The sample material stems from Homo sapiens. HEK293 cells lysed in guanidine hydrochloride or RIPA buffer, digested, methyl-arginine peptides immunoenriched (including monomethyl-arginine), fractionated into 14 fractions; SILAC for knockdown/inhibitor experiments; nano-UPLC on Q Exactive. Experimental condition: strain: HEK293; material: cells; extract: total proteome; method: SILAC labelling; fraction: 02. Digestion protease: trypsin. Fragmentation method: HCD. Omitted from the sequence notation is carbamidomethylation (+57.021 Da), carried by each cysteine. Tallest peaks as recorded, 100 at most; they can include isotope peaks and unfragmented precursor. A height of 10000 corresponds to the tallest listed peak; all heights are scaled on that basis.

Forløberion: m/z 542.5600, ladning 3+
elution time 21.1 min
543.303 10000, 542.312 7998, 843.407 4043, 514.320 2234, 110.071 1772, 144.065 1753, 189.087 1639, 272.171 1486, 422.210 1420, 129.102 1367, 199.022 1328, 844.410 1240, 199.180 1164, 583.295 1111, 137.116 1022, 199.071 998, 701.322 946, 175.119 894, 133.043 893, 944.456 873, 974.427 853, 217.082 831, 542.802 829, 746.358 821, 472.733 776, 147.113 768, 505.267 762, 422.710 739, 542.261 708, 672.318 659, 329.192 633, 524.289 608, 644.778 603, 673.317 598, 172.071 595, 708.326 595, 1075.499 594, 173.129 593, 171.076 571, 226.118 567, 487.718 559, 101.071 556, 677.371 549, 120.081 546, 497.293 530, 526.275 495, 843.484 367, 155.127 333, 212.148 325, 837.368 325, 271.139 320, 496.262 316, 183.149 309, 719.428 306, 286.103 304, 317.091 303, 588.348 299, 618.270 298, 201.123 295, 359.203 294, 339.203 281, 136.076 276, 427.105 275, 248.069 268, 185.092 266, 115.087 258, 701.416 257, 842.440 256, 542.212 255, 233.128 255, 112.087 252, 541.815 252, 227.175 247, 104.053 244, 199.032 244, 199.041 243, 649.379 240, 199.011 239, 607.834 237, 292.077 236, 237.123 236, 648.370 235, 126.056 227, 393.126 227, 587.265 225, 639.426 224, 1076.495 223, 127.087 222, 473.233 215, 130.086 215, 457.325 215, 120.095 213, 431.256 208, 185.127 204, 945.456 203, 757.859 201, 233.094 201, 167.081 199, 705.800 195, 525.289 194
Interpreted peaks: 104.053 -> immonium M | 110.071 -> immonium H | 112.087 -> immonium R-NH3 | 133.043 -> immonium C(cam) | 136.076 -> immonium Y | 175.119 -> y1 | 189.087 -> a2 | 199.071 -> b2-H2O | 217.082 -> b2 | 272.171 -> y2 | 286.103 -> b3-H2O | 359.203 -> y3 | 393.126 -> int CMT | 422.210 -> y7^2 | 422.710 -> y7^2 M+1 | 472.733 -> y8^2 | 473.233 -> y8^2 M+1 | 496.262 -> y4 | 583.295 -> y5 | 618.270 -> y10^2 | 746.358 -> y6 | 843.407 -> y7 | 844.410 -> y7 M+1 | 944.456 -> y8 | 945.456 -> y8 M+1 | 1075.499 -> y9 | 1076.495 -> y9 M+1
Proposed peptides:
1) DTSSCMTPYSHSPR | secure
Error: -1.7 ppm | Explained intensity: 31% | Taxon: Homo sapiens